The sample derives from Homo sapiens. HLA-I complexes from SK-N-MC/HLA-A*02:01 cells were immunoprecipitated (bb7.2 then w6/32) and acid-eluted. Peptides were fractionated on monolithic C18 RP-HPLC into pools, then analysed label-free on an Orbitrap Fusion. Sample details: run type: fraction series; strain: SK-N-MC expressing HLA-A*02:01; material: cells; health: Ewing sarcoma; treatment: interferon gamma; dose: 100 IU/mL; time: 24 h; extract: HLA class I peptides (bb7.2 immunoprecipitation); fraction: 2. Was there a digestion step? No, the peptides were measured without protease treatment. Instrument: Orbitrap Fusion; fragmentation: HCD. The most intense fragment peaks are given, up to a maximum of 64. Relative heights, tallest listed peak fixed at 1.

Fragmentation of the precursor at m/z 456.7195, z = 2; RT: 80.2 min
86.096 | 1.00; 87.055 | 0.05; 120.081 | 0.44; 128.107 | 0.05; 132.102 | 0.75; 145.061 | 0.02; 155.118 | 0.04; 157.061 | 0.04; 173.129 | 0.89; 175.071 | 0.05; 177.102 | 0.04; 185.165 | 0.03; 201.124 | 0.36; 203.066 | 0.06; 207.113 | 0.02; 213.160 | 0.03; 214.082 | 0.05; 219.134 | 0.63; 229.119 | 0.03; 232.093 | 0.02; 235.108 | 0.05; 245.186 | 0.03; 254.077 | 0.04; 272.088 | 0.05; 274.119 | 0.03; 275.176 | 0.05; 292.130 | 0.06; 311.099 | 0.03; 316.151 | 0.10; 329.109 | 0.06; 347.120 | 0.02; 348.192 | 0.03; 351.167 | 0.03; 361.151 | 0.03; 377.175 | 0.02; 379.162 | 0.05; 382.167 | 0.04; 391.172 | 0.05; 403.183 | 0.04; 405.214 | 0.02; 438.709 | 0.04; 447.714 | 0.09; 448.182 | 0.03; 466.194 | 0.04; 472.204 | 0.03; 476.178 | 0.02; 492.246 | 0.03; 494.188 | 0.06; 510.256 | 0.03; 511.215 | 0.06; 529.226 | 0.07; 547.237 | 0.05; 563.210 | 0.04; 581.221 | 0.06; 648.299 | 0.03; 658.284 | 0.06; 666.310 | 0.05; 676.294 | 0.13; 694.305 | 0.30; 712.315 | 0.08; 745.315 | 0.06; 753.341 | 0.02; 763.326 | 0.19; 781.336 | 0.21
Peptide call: SLDSSGFSL - confident
Elemental formula: C39H61N9O16
Calculated monoisotopic mass: 911.4236 Da
Precursor error: +0.9 ppm
Matched intensity: 84%
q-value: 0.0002
Organism: Homo sapiens
Stretches of unproven order: S1-L2, S5-G6
Labelled peaks: {"Imm-L/I": 86.096, "a2": 173.129, "y1": 132.102, "y2": 219.134, "Imm-F": 120.081, "b2": 201.124, "b7": 694.305, "b8": 781.336, "b8-H2O": 763.326, "b7-H2O": 676.294, "b3": 316.151, "p-H2O^2": 447.714, "y7": 712.315, "b6-H2O": 529.226, "internal DS": 203.066, "internal SGF": 292.130, "a7": 666.310, "b6": 547.237, "internal FS": 235.108, "internal SSG-H2O": 214.082, "internal SSGF": 379.162, "internal SS": 175.071, "b4": 403.183, "internal SS-H2O": 157.061, "internal SGF-H2O": 274.119, "internal LD": 229.119, "y5": 510.256, "y3-H2O": 348.192, "b5-H2O": 472.204, "y5-H2O": 492.246, "y4-H2O": 405.214, "a8": 753.341, "internal SSG": 232.093, "internal SG": 145.061, "internal FS-CO": 207.113, "internal DSSG": 347.120}